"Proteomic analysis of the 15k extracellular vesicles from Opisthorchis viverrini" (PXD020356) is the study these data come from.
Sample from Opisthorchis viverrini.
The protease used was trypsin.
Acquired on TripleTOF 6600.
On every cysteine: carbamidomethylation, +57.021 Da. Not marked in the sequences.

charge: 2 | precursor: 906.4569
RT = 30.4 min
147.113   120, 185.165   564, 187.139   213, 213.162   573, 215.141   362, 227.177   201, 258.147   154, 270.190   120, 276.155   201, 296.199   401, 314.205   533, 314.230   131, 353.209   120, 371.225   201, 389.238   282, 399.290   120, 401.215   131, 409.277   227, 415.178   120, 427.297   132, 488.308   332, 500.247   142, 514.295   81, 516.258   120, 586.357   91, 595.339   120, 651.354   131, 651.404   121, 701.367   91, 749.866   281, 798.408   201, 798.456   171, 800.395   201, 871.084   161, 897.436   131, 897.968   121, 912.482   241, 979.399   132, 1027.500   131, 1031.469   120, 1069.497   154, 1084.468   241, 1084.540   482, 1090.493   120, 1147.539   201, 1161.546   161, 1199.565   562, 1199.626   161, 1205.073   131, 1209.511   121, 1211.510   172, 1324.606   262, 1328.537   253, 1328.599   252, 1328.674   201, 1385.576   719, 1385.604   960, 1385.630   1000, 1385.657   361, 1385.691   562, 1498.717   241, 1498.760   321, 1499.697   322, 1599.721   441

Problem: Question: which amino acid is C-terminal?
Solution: Residue: lysine (K).

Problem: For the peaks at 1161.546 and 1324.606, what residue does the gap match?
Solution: They sit 163.060 apart, and that matches tyrosine (Y) (residue mass 163.063).

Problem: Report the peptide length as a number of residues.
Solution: 16 residues in total.

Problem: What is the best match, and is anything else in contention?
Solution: VITLGEDGDNFYVIEK
Reliability: firm, 99%
Alternatives: none

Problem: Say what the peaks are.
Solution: y1+ (147.11); a2+ (185.17); b2+ (213.16); int(IT) (215.14); y2-H2O+ (258.15); y2+ (276.16); b3-H2O+ (296.20); b3+ (314.21); y3-H2O+ (371.23); y3+ (389.24); b4-H2O+ (409.28); b4+ (427.30); y4+ (488.31); b6-H2O+ (595.34); y13++ (749.87); y14++ (800.40); precursor-H2O++ (897.44); y7+ (912.48); y8+ (1027.50); y9+ (1084.54); b11+ (1161.55); y10+ (1199.57); b12+ (1324.61); y11+ (1328.60); y12+ (1385.63); y13+ (1498.72)